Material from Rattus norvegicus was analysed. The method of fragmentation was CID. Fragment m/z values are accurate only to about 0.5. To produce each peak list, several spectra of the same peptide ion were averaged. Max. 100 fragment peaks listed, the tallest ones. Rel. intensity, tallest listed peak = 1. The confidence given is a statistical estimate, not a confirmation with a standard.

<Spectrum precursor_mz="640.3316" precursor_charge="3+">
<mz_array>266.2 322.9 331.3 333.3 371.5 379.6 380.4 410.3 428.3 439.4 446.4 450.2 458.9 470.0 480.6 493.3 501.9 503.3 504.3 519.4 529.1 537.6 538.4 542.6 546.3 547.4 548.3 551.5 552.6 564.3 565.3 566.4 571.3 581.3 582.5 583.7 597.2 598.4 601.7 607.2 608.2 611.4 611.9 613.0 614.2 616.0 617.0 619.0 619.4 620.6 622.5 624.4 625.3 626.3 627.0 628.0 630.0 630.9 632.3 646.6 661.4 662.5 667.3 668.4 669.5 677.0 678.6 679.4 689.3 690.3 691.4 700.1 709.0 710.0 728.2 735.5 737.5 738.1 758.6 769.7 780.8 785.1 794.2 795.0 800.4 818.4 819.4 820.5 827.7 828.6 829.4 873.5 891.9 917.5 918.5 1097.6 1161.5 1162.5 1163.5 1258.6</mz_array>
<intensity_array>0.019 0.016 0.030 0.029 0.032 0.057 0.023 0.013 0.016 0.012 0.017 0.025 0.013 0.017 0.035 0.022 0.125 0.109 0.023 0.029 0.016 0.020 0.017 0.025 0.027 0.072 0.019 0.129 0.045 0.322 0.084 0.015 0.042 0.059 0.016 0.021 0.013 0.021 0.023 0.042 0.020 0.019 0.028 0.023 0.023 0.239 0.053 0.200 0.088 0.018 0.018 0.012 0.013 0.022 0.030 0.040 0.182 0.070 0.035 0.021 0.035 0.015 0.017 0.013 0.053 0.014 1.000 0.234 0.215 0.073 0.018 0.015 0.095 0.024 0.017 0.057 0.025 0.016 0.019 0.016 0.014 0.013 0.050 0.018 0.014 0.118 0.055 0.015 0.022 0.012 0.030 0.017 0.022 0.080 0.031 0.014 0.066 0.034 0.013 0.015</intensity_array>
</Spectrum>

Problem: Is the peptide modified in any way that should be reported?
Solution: Yes. On the peptide: oxidation on M9.

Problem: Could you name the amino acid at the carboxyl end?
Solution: The residue is arginine (R).

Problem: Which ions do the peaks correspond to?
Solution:
m/z 678.6: y13^2+
m/z 564.3: b5
m/z 616.0: b11^2+
m/z 689.3: y7
m/z 630.0: y12^2+
m/z 551.5: b10^2+
m/z 501.9: b9^2+
m/z 818.4: y8
m/z 503.3: y5
m/z 709.0: b13^2+
m/z 565.3: b5 M+1
m/z 917.5: y9
m/z 690.3: y7 M+1
m/z 1161.5: y11
m/z 581.3: y11^2+
m/z 735.5: y14^2+
m/z 819.4: y8 M+1
m/z 632.3: y6
m/z 661.4: b6
m/z 1162.5: y11 M+1
m/z 918.5: y9 M+1
m/z 331.3: b6^2+
m/z 829.4: b16^2+
m/z 333.3: y3
m/z 546.3: b5-18
m/z 737.5: b14^2+
m/z 504.3: y5 M+1
m/z 662.5: b6 M+1

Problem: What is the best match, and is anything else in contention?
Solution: HKLANPPPM[Oxidation]VEGEGLASR, probability 0.99

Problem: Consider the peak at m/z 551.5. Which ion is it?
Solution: The peak at m/z 551.5 belongs to b10^2+, i.e. the first 10 residues (HKLANPPPMV), charge 2+.